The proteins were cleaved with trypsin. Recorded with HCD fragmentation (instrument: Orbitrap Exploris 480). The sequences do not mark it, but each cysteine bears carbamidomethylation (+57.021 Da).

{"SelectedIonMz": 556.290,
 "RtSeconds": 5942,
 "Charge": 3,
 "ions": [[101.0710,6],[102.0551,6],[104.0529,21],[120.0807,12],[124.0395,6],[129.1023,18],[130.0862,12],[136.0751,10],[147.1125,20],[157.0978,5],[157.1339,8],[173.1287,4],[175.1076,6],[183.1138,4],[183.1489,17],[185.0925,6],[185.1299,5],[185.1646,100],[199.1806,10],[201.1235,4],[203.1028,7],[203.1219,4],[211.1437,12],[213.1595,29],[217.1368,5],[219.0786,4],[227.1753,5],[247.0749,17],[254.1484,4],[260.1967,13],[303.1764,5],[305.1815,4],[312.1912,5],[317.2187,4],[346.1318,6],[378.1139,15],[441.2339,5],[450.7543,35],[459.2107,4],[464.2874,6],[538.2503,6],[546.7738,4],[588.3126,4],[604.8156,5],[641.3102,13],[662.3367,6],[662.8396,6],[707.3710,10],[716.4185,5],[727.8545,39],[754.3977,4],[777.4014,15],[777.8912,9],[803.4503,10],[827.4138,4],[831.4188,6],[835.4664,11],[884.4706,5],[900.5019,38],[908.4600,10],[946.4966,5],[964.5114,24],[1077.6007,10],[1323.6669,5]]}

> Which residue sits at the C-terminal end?
Lysine, i.e. K.

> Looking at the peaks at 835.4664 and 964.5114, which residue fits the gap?
Between the peaks lies a gap of 129.0450, matching glutamate (E), for which the residue mass is 129.0426.

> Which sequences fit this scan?
LVMDMIEKNEFGLK, 99%

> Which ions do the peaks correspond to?
147.1125 [y1]; 260.1967 [y2]; 317.2187 [y3]; 464.2874 [y4]; 707.3710 [y6]; 835.4664 [y7]; 964.5114 [y8]; 1077.6007 [y9]; 604.8156 [y10^2+]; 1323.6669 [y11]; 662.3367 [y11^2+]; 727.8545 [y12^2+]; 213.1595 [b2]; 129.1023 [y1-H2O]; 130.0862 [y1-NH3]; 946.4966 [y8-H2O]; 185.1646 [a2]; 219.0786 [internal MD-CO]; 247.0749 [internal MD]; 378.1139 [internal MDM]; 102.0551 [immonium E]; 104.0529 [immonium M]; 120.0807 [immonium F]; 662.8396 [y11^2+ 13C]

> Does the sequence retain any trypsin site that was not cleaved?
Missed sites: 1, after K8.